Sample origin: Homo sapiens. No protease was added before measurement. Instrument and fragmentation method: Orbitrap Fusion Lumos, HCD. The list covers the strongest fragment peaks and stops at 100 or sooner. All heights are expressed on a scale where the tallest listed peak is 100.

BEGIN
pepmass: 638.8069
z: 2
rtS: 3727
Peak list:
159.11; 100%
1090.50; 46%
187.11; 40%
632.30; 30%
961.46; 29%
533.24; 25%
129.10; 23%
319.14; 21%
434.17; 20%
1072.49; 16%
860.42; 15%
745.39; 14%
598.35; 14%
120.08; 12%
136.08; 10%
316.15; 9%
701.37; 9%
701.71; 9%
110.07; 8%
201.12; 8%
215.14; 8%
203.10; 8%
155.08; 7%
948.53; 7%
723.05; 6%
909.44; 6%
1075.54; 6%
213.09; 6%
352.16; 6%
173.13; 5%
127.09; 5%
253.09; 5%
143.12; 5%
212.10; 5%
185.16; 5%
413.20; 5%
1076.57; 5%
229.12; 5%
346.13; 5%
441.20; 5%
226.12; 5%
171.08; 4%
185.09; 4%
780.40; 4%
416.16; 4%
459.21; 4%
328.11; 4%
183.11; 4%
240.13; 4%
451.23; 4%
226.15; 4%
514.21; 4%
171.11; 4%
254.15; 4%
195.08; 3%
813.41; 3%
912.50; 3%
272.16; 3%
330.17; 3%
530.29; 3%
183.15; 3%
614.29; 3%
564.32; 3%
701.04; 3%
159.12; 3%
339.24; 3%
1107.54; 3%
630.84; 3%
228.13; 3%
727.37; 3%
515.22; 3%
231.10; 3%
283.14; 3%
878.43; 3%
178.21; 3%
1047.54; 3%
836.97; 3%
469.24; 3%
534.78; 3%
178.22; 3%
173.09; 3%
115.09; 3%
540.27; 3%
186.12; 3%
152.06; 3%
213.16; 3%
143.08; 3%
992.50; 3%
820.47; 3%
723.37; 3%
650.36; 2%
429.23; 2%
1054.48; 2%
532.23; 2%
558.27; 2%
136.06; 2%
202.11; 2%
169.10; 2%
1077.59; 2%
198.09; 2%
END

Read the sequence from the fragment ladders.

Since the precursor at m/z 638.8069 has charge 2+, its neutral mass is 1275.599 Da.

y ions: C-terminus first, starting mass water plus a proton (19.018):
y2 319.14: +300.12 = a mass that would fit H + Y, or N + W
y3 434.17: +115.03 = D
y4 533.24: +99.07 = V
y5 632.30: +99.06 = V
y6 745.39: +113.09 = L/I
y7 860.42: +115.03 = D
y8 961.46: +101.04 = T
y9 1090.50: +129.04 = E
The gap from the last y ion to the whole peptide (MH+) is 186.11, which corresponds to a mass that would fit S + V

The b ladder begins at 1.007 (a proton) and is read from the N-terminus:
b2 187.11: +186.10 = a mass that would fit S + V
b3 316.15: +129.04 = E
b5 532.23: +216.08 = a mass that would fit C + L/I, or D + T, or E + S

These singly charged ions give only part of the sequence: [186.10 Da]ETDLVVD[300.12 Da]. Each L may be isoleucine.

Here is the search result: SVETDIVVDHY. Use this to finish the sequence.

Gap 186.10 -> SV (186.100)
Gap 300.12 -> HY (300.122)
Peptide mass: 1275.598 Da (calculated).

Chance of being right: 99%
Assigned peaks:
ion	m/z
a2	159.11
y9	1090.50
b2	187.11
y5	632.30
y8	961.46
y4	533.24
y2	319.14
y3	434.17
y9-H2O	1072.49
y7	860.42
y6	745.39
immonium Y	136.08
b3	316.15
immonium H	110.07
int VE-CO	201.12
int ET-CO	203.10
int ET-H2O	213.09
int VDH	352.16
int DH	253.09
int IV-CO	185.16
int VE	229.12
int ETD	346.13
y3-H2O	416.16
int ETDI	459.21
int ETD-H2O	328.11
int VVDH	451.23
b5-H2O	514.21
int VET	330.17
y5-H2O	614.29
y6-H2O	727.37
y4-H2O	515.22
int ET	231.10
int IV	213.16
int TDIV	429.23
b5	532.23
b2-H2O	169.10